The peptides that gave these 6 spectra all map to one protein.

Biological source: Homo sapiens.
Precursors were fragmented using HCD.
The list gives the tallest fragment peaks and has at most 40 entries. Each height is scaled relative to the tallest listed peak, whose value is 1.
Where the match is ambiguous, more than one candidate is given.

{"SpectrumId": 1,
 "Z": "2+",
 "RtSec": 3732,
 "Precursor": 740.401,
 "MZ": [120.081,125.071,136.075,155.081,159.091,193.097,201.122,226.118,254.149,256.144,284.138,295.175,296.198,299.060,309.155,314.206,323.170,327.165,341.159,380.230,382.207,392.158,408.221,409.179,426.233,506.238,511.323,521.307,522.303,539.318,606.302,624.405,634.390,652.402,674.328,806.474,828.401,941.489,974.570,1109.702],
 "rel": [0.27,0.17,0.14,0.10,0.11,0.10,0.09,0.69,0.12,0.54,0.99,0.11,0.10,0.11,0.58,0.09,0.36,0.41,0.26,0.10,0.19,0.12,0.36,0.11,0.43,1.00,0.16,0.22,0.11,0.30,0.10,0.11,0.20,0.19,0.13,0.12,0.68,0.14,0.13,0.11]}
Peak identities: 506.238 (y4); 674.328 (y6); 828.401 (y8); 941.489 (y9); 226.118 (b2); 327.165 (b3); 426.233 (b4); 539.318 (b5); 652.402 (b6); 806.474 (b8); 974.570 (b10); 309.155 (b3-H2O); 408.221 (b4-H2O); 521.307 (b5-H2O); 634.390 (b6-H2O); 511.323 (a5); 624.405 (a6); 155.081 (PG internal); 201.122 (TV internal); 256.144 (PW-CO internal); 284.138 (PW internal); 296.198 (TVI-H2O internal); 314.206 (TVI internal); 323.170 (PGPA internal); 341.159 (PWG internal); 606.302 (PGPAPW internal); 120.081 (Imm-F); 159.091 (Imm-W)
Leading candidate: PQTVILPGPAPWGF [near certain]

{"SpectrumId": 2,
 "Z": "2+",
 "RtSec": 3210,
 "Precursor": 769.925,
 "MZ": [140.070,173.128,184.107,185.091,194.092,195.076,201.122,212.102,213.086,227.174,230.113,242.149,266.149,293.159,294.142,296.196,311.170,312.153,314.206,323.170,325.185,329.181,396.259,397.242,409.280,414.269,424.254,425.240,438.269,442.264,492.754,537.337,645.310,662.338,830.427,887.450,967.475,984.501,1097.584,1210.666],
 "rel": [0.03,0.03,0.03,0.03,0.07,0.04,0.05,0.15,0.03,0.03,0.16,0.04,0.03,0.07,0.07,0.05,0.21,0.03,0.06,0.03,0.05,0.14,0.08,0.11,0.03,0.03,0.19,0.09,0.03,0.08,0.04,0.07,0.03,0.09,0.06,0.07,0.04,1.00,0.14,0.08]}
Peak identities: 662.338 (y5); 830.427 (y7); 887.450 (y8); 984.501 (y9); 492.754 (y9²⁺); 1097.584 (y10); 1210.666 (y11); 230.113 (b2); 329.181 (b3); 442.264 (b4); 645.310 (y5-NH3); 967.475 (y9-NH3); 212.102 (b2-H2O); 213.086 (b2-NH3); 311.170 (b3-H2O); 312.153 (b3-NH3); 424.254 (b4-H2O); 425.240 (b4-NH3); 537.337 (b5-H2O); 414.269 (a4); 173.128 (TV-CO internal); 201.122 (TV internal); 227.174 (IL internal); 266.149 (PAP internal); 296.196 (TVI-H2O internal); 314.206 (TVI internal); 323.170 (PGPA internal)
Leading candidate: QTVILPGPAPWGFR [near certain]

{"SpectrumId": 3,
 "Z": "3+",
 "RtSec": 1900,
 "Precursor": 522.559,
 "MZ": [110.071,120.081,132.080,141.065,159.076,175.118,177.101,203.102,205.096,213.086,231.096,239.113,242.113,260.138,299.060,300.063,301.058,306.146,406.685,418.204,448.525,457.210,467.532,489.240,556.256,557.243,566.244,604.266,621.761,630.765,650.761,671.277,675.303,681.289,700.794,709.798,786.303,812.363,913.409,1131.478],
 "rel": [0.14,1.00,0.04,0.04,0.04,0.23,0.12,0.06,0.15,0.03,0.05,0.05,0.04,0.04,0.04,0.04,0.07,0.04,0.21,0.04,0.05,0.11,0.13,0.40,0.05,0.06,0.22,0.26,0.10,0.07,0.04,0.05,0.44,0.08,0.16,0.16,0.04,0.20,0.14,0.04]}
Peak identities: 175.118 (y1); 418.204 (y3); 489.240 (y4); 604.266 (y5); 675.303 (y6); 812.363 (y7); 406.685 (y7²⁺); 913.409 (y8); 457.210 (y8²⁺); 1131.478 (y10); 566.244 (y10²⁺); 630.765 (y11²⁺); 681.289 (y12²⁺); 709.798 (y13²⁺); 205.096 (b2); 306.146 (b3); 557.243 (y10-H2O²⁺); 621.761 (y11-H2O²⁺); 700.794 (y13-H2O²⁺); 177.101 (a2); 141.065 (GT-H2O internal); 159.076 (GT internal); 203.102 (TE-CO internal); 213.086 (TE-H2O internal); 231.096 (TE internal); 239.113 (TH internal); 110.071 (Imm-H); 120.081 (Imm-F)
Leading candidate: FGTESMTHADAQDR [near certain]

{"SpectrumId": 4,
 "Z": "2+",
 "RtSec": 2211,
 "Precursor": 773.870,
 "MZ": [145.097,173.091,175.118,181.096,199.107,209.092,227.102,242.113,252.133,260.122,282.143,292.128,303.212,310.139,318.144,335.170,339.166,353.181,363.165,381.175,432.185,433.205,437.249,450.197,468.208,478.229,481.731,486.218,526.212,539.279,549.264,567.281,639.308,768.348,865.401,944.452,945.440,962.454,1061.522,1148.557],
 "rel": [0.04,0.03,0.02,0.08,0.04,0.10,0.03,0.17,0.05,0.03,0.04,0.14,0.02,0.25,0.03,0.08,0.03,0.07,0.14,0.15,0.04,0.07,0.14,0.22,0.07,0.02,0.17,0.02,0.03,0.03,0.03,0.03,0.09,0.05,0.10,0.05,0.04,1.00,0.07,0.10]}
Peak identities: 175.118 (y1); 437.249 (y3); 639.308 (y5); 768.348 (y6); 865.401 (y7); 433.205 (y7²⁺); 962.454 (y8); 481.731 (y8²⁺); 1061.522 (y9); 1148.557 (y10); 227.102 (b2); 486.218 (b5); 944.452 (y8-H2O); 209.092 (b2-H2O); 310.139 (b3-H2O); 381.175 (b4-H2O); 468.208 (b5-H2O); 567.281 (b6-H2O); 199.107 (a2); 145.097 (TA-CO internal); 173.091 (TA internal); 242.113 (TAS-H2O internal); 260.122 (TAS internal); 526.212 (PPESD internal)
Leading candidate: EPTASVPPESDVYR [near certain]

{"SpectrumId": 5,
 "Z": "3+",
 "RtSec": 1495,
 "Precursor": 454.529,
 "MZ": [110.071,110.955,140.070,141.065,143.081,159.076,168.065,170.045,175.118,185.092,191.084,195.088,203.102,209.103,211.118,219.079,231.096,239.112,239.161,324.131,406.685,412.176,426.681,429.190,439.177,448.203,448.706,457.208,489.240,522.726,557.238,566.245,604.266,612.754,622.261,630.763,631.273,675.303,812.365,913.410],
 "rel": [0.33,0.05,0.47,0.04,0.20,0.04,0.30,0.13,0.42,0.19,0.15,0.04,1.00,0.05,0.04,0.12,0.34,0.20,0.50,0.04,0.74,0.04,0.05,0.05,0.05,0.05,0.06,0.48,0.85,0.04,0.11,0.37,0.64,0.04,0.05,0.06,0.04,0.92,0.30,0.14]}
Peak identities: 175.118 (y1); 489.240 (y4); 604.266 (y5); 675.303 (y6); 812.365 (y7); 406.685 (y7²⁺); 913.410 (y8); 457.208 (y8²⁺); 522.726 (y9²⁺); 566.245 (y10²⁺); 630.763 (y11²⁺); 231.096 (b2); 448.203 (y8-H2O²⁺); 557.238 (y10-H2O²⁺); 203.102 (a2); 191.084 (SM-CO internal); 209.103 (HA internal); 211.118 (TH-CO internal); 219.079 (SM internal); 239.112 (TH internal); 324.131 (HAD internal); 110.071 (Imm-H); 448.706 (y8-H2O²⁺ isotope)
Leading candidate: TESMTHADAQDR [near certain]

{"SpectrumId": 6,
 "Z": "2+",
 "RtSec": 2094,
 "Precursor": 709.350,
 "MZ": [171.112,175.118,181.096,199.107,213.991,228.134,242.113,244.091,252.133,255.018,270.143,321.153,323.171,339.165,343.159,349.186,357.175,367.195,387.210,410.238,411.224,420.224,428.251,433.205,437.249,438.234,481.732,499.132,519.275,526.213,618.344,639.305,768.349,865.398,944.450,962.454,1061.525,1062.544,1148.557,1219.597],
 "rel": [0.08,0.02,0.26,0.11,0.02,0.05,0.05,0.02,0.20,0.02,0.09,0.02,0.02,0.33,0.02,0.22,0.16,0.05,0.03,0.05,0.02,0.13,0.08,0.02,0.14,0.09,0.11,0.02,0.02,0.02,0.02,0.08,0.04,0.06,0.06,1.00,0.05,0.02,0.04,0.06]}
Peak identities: 175.118 (y1); 437.249 (y3); 639.305 (y5); 768.349 (y6); 865.398 (y7); 433.205 (y7²⁺); 962.454 (y8); 481.732 (y8²⁺); 1061.525 (y9); 1148.557 (y10); 1219.597 (y11); 199.107 (b2); 270.143 (b3); 357.175 (b4); 321.153 (y2-NH3); 420.224 (y3-NH3); 944.450 (y8-H2O); 181.096 (b2-H2O); 252.133 (b3-H2O); 339.165 (b4-H2O); 438.234 (b5-H2O); 171.112 (a2); 526.213 (PPESD internal)
Leading candidate: PTASVPPESDVYR [near certain]

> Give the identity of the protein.
PDZ and LIM domain protein 3 (PDLIM3, Q53GG5).

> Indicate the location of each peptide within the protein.
PQTVILPGPAPWGF (2-15), QTVILPGPAPWGFR (3-16), FGTESMTHADAQDR (55-68), TESMTHADAQDR (57-68), EPTASVPPESDVYR (222-235), PTASVPPESDVYR (223-235).

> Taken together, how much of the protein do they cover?
Coverage = 43/364 residues = 12%.